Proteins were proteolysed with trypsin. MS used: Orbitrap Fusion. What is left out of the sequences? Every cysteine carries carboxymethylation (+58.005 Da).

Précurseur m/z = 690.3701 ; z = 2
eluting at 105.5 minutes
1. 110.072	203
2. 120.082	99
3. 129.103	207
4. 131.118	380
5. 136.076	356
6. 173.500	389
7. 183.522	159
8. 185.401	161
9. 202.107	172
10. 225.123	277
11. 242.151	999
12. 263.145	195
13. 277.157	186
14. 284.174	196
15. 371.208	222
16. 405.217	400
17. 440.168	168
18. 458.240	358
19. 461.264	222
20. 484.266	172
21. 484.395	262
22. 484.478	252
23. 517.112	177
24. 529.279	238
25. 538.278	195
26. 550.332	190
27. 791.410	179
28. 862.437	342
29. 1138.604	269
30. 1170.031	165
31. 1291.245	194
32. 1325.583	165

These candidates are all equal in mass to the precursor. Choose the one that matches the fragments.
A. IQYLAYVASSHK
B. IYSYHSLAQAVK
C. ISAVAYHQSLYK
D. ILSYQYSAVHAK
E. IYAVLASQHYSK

Answer: A (IQYLAYVASSHK). b and y ions with a match: 9 for A, 1 for B, 0 for C, 0 for D and 1 for E.

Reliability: almost certain
Ion assignments: 284.174 y2, 371.208 y3, 458.240 y4, 529.279 y5, 791.410 y7, 862.437 y8, 1138.604 y10, 242.151 b2, 405.217 b3, 129.103 y1-H2O, 225.123 b2-NH3, 277.157 internal-YL, 110.072 H immonium, 136.076 Y immonium